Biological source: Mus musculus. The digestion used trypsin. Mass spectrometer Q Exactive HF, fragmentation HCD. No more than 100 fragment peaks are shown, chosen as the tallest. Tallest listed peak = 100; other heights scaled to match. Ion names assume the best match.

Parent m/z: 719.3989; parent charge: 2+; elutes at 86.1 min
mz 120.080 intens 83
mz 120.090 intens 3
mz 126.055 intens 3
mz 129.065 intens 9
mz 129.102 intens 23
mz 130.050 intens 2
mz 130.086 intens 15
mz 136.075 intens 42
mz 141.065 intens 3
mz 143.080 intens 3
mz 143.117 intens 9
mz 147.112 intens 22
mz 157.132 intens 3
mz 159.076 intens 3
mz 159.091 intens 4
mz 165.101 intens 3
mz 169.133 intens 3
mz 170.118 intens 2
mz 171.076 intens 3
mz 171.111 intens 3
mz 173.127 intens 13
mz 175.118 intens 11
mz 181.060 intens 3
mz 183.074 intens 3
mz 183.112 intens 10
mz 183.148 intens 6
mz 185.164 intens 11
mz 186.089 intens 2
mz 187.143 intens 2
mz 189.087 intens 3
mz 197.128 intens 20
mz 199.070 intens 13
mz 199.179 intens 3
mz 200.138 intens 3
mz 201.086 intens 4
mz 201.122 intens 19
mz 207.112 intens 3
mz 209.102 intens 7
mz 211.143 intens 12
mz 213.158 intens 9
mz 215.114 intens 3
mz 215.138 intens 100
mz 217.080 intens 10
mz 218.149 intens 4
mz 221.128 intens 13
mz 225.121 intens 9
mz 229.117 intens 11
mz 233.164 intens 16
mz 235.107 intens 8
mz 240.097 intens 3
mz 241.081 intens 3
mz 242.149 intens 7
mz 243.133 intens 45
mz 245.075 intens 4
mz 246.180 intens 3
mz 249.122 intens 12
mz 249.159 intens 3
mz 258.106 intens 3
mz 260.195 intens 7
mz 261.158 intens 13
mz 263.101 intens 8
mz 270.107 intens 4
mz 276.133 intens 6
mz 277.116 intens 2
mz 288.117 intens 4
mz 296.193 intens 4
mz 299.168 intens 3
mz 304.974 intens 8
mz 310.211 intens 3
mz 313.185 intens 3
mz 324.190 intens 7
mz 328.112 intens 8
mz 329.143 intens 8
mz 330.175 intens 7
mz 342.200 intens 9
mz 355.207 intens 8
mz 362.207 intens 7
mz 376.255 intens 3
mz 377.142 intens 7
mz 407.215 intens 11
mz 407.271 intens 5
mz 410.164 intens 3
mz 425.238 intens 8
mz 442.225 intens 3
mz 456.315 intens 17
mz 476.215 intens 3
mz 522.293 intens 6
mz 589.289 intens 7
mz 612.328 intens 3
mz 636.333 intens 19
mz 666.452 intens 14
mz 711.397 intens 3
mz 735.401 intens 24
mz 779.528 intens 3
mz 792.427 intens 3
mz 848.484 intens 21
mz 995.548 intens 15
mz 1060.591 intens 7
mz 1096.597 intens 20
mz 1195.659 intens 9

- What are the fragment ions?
  147.112 -> y1 +K, 260.195 -> y2 +L, 522.293 -> y4 +DF, 636.333 -> y5 +N, 735.401 -> y6 +V, 848.484 -> y7 +L, 995.548 -> y8 +F, 1096.597 -> y9 +T, 1195.659 -> y10 +V, 243.133 -> b2 +EI, 342.200 -> b3 +V, 129.102 -> y1-H2O, 130.086 -> y1-NH3, 225.121 -> b2-H2O, 324.190 -> b3-H2O, 425.238 -> b4-H2O, 215.138 -> a2, 173.127 -> int(VT-CO), 183.112 -> int(VT-H2O), 185.164 -> int(IV-CO), 201.122 -> int(VT), 213.158 -> int(IV), 221.128 -> int(TF-CO), 233.164 -> int(FL-CO), 235.107 -> int(DF-CO), 249.122 -> int(TF), 261.158 -> int(FL), 263.101 -> int(DF), 329.143 -> int(VND), 362.207 -> int(TFL), 377.142 -> int(NDF), 442.225 -> int(LVND), 476.215 -> int(VNDF), 120.080 -> Imm-F

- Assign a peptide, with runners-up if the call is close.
  1) EIVTFLVNDFLK [0.99]

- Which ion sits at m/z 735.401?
  Ion: y6. m/z: 735.401. Corresponds to the last 6 residues (VNDFLK), charge 1+.

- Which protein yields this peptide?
  Abnormal spindle-like microcephaly-associated protein homolog (Aspm, Q8CJ27), residues 112 to 123.

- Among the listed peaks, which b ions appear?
  b2 and b3.